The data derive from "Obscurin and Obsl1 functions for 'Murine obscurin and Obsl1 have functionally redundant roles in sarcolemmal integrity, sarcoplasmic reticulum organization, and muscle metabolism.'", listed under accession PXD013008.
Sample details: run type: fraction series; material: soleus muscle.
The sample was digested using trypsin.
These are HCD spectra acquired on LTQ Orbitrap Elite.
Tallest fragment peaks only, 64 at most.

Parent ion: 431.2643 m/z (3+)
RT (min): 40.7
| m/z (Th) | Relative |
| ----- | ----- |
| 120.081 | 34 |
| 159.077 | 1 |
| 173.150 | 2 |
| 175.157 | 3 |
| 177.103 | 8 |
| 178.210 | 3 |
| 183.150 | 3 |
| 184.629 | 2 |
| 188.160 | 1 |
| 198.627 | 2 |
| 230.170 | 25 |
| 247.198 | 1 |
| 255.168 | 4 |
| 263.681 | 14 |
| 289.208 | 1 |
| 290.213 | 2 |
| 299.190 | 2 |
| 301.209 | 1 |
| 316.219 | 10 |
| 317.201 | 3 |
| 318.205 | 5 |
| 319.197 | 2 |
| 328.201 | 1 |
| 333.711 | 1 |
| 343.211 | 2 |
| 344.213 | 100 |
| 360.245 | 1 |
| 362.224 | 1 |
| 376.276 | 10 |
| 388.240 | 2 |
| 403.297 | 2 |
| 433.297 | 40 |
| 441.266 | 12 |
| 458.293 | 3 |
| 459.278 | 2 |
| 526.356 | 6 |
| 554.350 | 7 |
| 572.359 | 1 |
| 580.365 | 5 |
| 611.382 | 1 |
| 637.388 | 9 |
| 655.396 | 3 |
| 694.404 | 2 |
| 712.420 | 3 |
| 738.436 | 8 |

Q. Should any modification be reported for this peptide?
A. Yes. The peptide carries the following: a TMT 6/10/11-plex tag on the N-terminus and a TMT 6/10/11-plex tag on K8.

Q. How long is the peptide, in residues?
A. The peptide has 8 residues.

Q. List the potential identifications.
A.
1) (tmt)-NPITGFGK(tmt) (0.99)

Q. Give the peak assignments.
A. b1 at 344.213, y2 at 433.297, imm(F) at 120.081, cleaved tag at 230.170, b2 at 441.266, y1 at 376.276, a1 at 316.219, y4 at 637.388, y5 at 738.436, b3 at 554.350, a3 at 526.356, y3 at 580.365, b5 at 712.420, b4 at 655.396, y4++ at 319.197, b5-H2O at 694.404, internal TG at 159.077

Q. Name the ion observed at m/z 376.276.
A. m/z: 376.276 | Ion: y1 | Description: the last residue (K), charge 1+